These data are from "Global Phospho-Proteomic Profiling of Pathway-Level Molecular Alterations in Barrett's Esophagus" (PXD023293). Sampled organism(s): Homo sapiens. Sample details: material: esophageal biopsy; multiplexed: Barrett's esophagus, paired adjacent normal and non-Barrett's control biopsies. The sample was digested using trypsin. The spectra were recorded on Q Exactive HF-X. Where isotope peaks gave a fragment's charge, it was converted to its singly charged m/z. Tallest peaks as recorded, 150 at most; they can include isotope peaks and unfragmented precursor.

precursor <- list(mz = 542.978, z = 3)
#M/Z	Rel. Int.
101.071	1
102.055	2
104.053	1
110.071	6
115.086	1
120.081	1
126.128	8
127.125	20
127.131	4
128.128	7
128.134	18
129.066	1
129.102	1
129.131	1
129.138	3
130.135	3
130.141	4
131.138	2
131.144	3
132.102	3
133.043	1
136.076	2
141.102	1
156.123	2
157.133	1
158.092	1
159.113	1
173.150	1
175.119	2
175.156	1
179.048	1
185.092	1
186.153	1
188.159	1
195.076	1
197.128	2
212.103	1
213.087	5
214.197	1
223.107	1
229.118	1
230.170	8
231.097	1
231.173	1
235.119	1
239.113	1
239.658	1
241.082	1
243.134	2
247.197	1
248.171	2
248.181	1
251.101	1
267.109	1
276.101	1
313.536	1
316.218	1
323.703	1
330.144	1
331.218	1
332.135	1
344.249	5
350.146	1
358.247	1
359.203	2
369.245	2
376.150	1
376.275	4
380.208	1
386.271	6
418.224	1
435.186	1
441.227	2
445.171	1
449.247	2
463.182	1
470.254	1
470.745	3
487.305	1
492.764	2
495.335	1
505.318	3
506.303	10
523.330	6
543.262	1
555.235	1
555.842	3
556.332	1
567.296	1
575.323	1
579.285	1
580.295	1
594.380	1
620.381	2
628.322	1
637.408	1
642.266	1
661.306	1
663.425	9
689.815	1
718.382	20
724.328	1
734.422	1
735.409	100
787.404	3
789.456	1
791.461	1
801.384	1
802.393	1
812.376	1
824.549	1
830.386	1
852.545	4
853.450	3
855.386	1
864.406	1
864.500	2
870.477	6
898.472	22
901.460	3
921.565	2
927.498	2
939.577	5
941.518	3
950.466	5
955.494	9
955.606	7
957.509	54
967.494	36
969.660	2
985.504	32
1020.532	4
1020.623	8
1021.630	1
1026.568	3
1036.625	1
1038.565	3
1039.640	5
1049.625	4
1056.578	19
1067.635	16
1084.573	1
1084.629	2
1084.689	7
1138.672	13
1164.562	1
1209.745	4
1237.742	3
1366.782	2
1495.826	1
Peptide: [+229.1629]-QK[+229.1629]HSQAVEEL, probability 90%
PTMs: a TMT 6/10/11-plex tag on the N-terminus and a TMT 6/10/11-plex tag on K2; Calculated mass: 1625.9143 Da; Protein: Myosin-9 (MYH9, P35579); Position in protein: 1192-1201; Measured neutral mass: 1625.912 Da; Cleavage: one end was not made by the enzyme
Annotation: 132.102 y1, 358.247 b2++, 852.545 b3, 939.577 b4, 1067.635 b5, 1138.672 b6, 1237.742 b7, 1366.782 b8, 1495.826 b9, 243.134 y2-H2O, 921.565 b4-H2O, 1049.625 b5-H2O, 824.549 a3, 1039.640 a5, 1209.745 a7, 101.071 Q immonium, 102.055 E immonium, 110.071 H immonium, 230.170 cleaved tag, 126.128 reporter, 127.125 reporter, 127.131 reporter, 128.128 reporter, 128.134 reporter, 129.131 reporter, 129.138 reporter, 130.135 reporter, 130.141 reporter, 131.138 reporter, 131.144 reporter, 231.173 cleaved tag 13C